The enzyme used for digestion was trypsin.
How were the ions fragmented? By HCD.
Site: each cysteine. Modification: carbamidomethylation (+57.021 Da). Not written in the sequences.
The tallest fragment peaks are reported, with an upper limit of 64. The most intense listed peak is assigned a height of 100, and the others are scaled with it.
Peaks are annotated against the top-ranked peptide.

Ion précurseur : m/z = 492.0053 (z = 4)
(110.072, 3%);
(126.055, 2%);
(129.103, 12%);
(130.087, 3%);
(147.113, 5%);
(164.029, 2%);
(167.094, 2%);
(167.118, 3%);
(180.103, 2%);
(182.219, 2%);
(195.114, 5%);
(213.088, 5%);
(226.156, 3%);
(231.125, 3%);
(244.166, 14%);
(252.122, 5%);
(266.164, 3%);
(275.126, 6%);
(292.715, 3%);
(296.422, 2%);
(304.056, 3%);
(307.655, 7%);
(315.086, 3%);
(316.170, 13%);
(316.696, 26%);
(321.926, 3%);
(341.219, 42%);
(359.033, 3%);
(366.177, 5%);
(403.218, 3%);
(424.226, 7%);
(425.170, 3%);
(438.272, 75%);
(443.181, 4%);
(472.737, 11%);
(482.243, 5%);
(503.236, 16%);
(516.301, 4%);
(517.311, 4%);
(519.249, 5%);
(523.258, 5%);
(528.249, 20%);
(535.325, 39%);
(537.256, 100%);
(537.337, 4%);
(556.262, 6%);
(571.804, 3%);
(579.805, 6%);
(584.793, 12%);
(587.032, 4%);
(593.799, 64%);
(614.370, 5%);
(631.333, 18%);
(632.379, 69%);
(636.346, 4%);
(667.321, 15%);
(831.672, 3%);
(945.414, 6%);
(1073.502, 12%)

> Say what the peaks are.
147.113 is y1 +K, 244.166 is y2 +P, 341.219 is y3 +P, 438.272 is y4 +P, 535.325 is y5 +P, 632.379 is y6 +P, 316.696 is y6²⁺, 266.164 is b2 +KH, 403.218 is b3 +H, 516.301 is b4 +L, 631.333 is b5 +D, 316.170 is b5²⁺, 472.737 is b8²⁺ +PDT, 1073.502 is b9 +E, 537.256 is b9²⁺, 593.799 is b10²⁺ +L, 667.321 is b11²⁺ +M(ox), 129.103 is y1-H2O, 130.087 is y1-NH3, 226.156 is y2-H2O, 307.655 is b5-NH3²⁺, 528.249 is b9-H2O²⁺, 584.793 is b10-H2O²⁺, 167.118 is int(PP-CO), 195.114 is int(PP), 213.088 is int(DP), 275.126 is int(HH), 366.177 is int(HLD), 443.181 is int(PDTE), 503.236 is int(HHLD), 556.262 is int(PDTEL), 110.072 is immonium H

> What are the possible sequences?
KHHLDPDTELM(ox)PPPPPK
Conf.: 0.99
Could also be: none close

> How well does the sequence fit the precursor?
Using the theoretical m/z of 492.0029, one obtains an error of +4.8 ppm.

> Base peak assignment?
The ion b9²⁺ accounts for m/z 537.256: the first 9 residues (KHHLDPDTE), charge 2+.